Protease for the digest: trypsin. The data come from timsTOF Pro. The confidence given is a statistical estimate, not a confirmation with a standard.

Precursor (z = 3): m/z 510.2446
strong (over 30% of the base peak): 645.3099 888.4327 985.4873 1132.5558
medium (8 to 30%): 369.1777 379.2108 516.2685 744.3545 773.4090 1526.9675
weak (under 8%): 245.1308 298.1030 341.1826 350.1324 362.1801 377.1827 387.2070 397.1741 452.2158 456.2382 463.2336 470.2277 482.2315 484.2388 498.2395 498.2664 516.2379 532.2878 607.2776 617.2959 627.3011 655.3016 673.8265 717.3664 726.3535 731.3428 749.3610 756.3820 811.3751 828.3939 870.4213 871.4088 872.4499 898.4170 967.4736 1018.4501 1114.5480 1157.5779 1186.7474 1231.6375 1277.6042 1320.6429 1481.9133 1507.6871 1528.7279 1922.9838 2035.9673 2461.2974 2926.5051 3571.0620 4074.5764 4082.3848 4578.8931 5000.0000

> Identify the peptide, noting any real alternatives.
(-17.03)-QADVFPDKEHFGR
Estimated probability: 0.99

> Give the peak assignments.
y_3 +FGR 379.2108 | y_4 +H 516.2685 | y_5 +E 645.3099 | y_6 +K 773.4090 | y_6^2+ 387.2070 | y_7 +D 888.4327 | y_8 +P 985.4873 | y_9 +F 1132.5558 | y_10 +V 1231.6375 | y_11^2+ +D 673.8265 | b_3 +(-17.03)-QAD 298.1030 | b_4 +V 397.1741 | y_3-NH3 362.1801 | y_5-H2O 627.3011 | y_6-NH3 756.3820 | y_7-H2O 870.4213 | y_7-NH3 871.4088 | y_8-H2O 967.4736 | y_8-H2O^2+ 484.2388 | y_9-H2O 1114.5480 | a_4 369.1777 | parent 1528.7279 | int(FP) 245.1308 | int(PDK) 341.1826 | int(PDKE) 470.2277

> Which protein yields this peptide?
Small ribosomal subunit protein uS10 (EDS130_LOCUS323, A0A813MK69, Adineta ricciae), residues 287 to 299 (other genes whose proteins hold it: 8).

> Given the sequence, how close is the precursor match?
Theory gives m/z 510.2442; the error is then +0.9 ppm.

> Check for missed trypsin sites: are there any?
Count: 1. Location: after K8.

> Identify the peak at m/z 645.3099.
The ion y_5 accounts for m/z 645.3099: the last 5 residues (EHFGR), charge 1+.